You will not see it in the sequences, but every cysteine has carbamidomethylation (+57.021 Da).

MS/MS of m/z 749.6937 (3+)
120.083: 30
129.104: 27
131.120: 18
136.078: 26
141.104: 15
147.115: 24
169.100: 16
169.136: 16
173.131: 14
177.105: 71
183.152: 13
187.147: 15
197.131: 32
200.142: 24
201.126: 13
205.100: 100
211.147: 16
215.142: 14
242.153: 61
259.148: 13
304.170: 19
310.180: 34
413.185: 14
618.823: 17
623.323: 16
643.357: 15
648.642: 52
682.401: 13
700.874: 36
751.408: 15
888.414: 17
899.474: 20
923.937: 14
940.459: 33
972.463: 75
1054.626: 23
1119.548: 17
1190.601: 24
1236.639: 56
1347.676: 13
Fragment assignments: 147.12 [y1], 310.18 [y2], 643.36 [y5], 1119.55 [y9], 888.41 [y15++], 923.94 [y16++], 648.64 [y17+++], 205.10 [b2], 304.17 [b3], 129.10 [y1-H2O], 177.11 [a2], 141.10 [internal PA-CO], 169.10 [internal PA], 169.14 [internal VP-CO], 197.13 [internal VP], 120.08 [Imm-F], 136.08 [Imm-Y]
Likeliest peptide: GFVPASM[Oxidation]VDAHFVDDFSVYK
Estimated probability: 0.90
Alternative assignments: none
Monoisotopic mass: 2246.0354 Da
Mass error: +10.6 ppm
Intensity explained: 48%
Bonds covered: 8 of 19

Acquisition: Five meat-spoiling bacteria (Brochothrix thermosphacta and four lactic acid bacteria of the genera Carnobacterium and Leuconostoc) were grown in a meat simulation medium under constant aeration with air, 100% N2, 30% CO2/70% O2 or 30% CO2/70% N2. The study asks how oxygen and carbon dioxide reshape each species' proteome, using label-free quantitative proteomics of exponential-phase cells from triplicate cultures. Conditions of this sample: material: bacterial cells; medium: meat simulation medium; time: exponential growth phase. Digestion was done with trypsin. The peptide ions were fragmented by HCD; the mass spectrometer was Q Exactive HF-X.